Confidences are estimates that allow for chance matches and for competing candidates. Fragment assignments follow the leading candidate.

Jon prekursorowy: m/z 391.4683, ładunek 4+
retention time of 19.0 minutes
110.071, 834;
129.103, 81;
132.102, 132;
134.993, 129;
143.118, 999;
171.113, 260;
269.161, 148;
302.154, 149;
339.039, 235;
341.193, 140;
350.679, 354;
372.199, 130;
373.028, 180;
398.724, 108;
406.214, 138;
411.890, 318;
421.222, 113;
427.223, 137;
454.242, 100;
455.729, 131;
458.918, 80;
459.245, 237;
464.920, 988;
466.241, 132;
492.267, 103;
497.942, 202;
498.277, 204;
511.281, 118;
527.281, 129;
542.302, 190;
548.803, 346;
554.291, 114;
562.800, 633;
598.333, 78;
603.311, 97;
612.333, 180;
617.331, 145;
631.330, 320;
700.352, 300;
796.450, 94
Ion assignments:
132.102 → y(1)+
269.161 → y(2)+
796.450 → y(7)+
398.724 → y(7)++
511.281 → y(9)++
341.193 → y(9)+++
464.920 → y(12)+++
497.942 → y(13)+++
171.113 → b(2)+
542.302 → b(5)+
612.333 → b(11)++
454.242 → y(8)-NH3++
143.118 → a(2)+
372.199 → int TRN
110.071 → imm H
498.277 → y(13)+++ isotope
Proposed peptide: AVTRNPQTARQAHL
Confidence: very strong, 99%
Formula: C65H111N25O20
Calculated monoisotopic mass: 1561.8437 Da
Bond coverage: 7 of 13
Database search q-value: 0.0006
Protein match: Pyruvate kinase PKM (PKM, P14618)
Protein's organism: Homo sapiens
Measured neutral mass: 1561.844 Da

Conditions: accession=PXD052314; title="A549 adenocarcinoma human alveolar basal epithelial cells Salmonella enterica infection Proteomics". The study covers Escherichia coli and Homo sapiens. Sample details: strain: A549; material: cells. The workflow contained no protease digestion step. The instrument in this experiment was Orbitrap Exploris 480; ions were fragmented by HCD.